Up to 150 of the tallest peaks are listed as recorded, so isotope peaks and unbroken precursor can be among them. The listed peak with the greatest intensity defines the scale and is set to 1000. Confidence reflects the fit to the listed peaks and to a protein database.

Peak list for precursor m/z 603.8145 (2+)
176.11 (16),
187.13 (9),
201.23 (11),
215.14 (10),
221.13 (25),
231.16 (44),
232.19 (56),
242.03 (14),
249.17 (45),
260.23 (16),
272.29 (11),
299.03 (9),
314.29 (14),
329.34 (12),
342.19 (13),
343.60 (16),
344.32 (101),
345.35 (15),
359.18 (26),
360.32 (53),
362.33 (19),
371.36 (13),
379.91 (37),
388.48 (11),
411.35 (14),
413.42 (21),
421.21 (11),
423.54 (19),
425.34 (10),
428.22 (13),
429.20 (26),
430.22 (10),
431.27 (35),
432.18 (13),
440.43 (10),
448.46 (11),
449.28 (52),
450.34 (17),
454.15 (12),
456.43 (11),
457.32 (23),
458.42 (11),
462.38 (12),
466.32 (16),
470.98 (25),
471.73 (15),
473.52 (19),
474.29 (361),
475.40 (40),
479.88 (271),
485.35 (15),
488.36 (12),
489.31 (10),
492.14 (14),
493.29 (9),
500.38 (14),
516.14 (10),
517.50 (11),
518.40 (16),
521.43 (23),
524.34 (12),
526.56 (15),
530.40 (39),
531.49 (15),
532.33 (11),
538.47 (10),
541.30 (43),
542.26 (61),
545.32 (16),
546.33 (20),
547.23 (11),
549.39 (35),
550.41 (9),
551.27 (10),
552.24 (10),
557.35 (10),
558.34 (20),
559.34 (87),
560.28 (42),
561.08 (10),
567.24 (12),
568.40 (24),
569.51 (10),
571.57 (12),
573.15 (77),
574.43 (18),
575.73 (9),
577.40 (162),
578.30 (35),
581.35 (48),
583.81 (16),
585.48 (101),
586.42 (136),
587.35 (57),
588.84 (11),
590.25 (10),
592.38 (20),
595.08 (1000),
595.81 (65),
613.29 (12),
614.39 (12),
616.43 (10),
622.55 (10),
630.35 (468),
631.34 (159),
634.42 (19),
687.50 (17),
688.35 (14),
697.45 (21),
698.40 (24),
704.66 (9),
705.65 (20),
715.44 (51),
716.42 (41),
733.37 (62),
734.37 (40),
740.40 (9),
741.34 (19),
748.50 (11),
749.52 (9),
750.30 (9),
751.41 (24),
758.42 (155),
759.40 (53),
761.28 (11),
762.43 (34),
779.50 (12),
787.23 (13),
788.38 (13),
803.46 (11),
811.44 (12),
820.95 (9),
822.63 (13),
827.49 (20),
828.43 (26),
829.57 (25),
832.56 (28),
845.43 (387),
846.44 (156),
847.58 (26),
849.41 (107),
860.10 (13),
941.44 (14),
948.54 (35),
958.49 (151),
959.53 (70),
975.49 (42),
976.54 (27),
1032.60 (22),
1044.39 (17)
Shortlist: {"FTISQGVNQGR": "99%"}
Theoretical neutral mass: 1205.6153 Da
Mass error: -0.7 ppm
Share of listed intensity explained: 64%
Backbone bonds with an ion: 9 of 10
Neutral mass: 1205.614 Da
Order not shown by the fragments: G6-V7
Interpreted peaks: a2 221.13, b2-H2O 231.16, y2 232.19, b2 249.17, b3-H2O 344.32, y3 360.32, b4-H2O 431.27, b4-H2O isotope 432.18, b4 449.28, b4 isotope 450.34, y4-NH3 457.32, y4 474.29, y4 isotope 475.40, y9++ 479.88, y10++ 530.40, b5-H2O 559.34, b5 577.40, b5 isotope 578.30, precursor-H2O++ 595.08, y6 630.35, y6 isotope 631.34, b7-H2O 715.44, b7 733.37, y7 758.42, y7 isotope 759.40, y8-NH3 828.43, y8 845.43, y8 isotope 846.44, y9 958.49, y9 isotope 959.53, b9 975.49, b9 isotope 976.54, b10 1032.60

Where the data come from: Organisms in this study: Bathymodiolus thermophilus and Bathymodiolus azoricus. The sample: material: gill tissue. Proteins were digested with trypsin. Expect fragment mass errors of up to 0.5 m/z.